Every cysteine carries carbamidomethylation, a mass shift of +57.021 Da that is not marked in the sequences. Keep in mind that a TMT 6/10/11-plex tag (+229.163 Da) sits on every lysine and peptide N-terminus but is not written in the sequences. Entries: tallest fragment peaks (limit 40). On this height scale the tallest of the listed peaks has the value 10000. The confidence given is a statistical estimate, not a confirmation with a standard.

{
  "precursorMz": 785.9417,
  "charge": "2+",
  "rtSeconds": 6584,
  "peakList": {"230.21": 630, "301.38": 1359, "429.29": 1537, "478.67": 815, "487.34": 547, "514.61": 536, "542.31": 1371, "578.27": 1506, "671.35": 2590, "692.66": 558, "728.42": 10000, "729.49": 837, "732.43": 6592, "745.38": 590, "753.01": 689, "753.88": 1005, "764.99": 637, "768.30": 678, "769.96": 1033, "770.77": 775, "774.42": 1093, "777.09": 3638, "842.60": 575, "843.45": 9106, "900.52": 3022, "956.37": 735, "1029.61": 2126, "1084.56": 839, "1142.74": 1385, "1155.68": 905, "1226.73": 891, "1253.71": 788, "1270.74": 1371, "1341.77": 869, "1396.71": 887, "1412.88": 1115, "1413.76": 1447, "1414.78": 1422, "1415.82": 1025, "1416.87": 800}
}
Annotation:
728.42: y7+ or b5+
843.45: y8+
777.09: parent-H2O++
900.52: y9+
671.35: b4+
1029.61: y10+
429.29: b2+
1142.74: y11+
542.31: b3+
1270.74: y12+
301.38: b1+
1155.68: b9+
1226.73: b10+
1396.71: b12+
1084.56: b8+
1253.71: y12-NH3+
956.37: b7+
487.34: y5+
Top hit: AQLEGDLQAALGR
Confidence: 99%
Close rivals: -
Molecular formula: C64[13C]4H116N19[15N]O22
Theoretical neutral mass: 1569.8678 Da
Mass error: +0.7 ppm
Explained intensity: 63%
Bond coverage: 10 of 12
Precursor neutral mass: 1569.869 Da
Order not shown by the fragments: D6-L7, L11-G12

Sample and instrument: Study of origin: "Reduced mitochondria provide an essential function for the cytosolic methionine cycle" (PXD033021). Sample organism: Paratrimastix pyriformis. Conditions of this sample: material: cells; tmt channels: differential centrifugation subcellular fractions (LOPIT). enzyme=trypsin. Peptides were fragmented with CID and the spectra were recorded on Orbitrap Fusion. Fragment m/z values are accurate only to about 0.5.